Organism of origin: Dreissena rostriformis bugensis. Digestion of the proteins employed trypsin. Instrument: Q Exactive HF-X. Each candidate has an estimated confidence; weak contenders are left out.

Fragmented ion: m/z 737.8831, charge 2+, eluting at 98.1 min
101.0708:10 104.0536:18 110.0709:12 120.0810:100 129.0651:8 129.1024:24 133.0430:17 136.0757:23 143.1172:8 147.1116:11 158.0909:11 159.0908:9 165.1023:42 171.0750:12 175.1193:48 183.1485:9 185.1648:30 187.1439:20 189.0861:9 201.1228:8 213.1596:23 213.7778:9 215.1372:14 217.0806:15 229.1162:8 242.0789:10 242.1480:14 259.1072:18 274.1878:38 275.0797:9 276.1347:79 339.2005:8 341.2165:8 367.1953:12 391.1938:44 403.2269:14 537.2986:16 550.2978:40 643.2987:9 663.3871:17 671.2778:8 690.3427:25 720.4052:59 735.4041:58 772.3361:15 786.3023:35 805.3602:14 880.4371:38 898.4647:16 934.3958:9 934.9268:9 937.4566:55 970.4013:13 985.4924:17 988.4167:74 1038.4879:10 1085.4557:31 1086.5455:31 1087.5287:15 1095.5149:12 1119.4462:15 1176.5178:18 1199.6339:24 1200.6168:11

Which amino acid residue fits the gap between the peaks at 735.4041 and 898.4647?
Gap: 163.0606 | Match: tyrosine (Y) | Residue mass: 163.0633

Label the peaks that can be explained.
* 101.0708 = Q immonium
* 120.0810 = F immonium
* 129.1024 = y1-H2O
* 136.0757 = Y immonium
* 147.1116 = y1
* 259.1072 = b2-NH3
* 276.1347 = b2
* 367.1953 = y3
* 391.1938 = int(GIGY)
* 537.2986 = y5
* 735.4041 = y7
* 898.4647 = y8
* 985.4924 = y9
* 1086.5455 = y10
* 1199.6339 = y11

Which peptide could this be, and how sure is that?
FQITSYPTGIGYK
Posterior probability: 99%